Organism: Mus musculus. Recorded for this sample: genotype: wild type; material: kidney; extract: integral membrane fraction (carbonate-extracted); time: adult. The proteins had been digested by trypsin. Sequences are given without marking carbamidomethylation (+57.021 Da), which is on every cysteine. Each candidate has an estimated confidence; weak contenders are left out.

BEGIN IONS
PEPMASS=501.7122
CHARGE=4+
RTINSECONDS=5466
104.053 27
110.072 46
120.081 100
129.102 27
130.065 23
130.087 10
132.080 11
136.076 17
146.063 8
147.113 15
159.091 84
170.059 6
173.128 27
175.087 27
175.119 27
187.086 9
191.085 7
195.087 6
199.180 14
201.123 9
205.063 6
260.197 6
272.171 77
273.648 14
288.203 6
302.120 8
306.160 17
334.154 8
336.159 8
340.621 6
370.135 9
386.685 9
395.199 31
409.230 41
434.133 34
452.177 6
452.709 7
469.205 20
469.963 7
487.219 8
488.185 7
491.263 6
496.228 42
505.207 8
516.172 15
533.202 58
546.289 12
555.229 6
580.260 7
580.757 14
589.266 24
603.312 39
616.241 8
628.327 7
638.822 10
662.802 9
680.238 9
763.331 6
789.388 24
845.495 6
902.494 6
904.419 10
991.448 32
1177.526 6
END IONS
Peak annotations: imm(M) = 104.053, imm(H) = 110.072, imm(F) = 120.081, imm(W) = 159.091, y1 = 175.119, int. GH = 195.087, b2 = 205.063, y2 = 272.171, y4²⁺ = 273.648, int. FW-CO = 306.160, int. FW = 334.154, b4-CH4SO = 370.135, y6-NH3²⁺ = 386.685, y6²⁺ = 395.199, y3 = 409.230, b4 = 434.133, y7²⁺ = 452.709, b5-CH4SO = 469.205, y8-H2O²⁺ = 487.219, y8²⁺ = 496.228, a5 = 505.207, b5-NH3 = 516.172, b5 = 533.202, y4 = 546.289, y9-H2O²⁺ = 580.260, y9-NH3²⁺ = 580.757, y9²⁺ = 589.266, y5 = 603.312, b6-CH4SO = 616.241, y10²⁺ = 662.802, b6 = 680.238, y6 = 789.388, y7 = 904.419, y8 = 991.448, y9 = 1177.526
ID: M(+15.99)GDNVM(+15.99)FWSDWGHHPR, 99%
Calculated monoisotopic mass: 2002.8203 Da
Precursor mass error: -0.3 ppm
Share of listed intensity explained: 74%
Cleavages seen: 13 of 15
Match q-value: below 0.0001
Protein: Low-density lipoprotein receptor-related protein 2 (Lrp2, A2ARV4)
Protein positions: 1564-1579
Species: Mus musculus
Order not fixed by the main ion series: M1-G2, D3-N4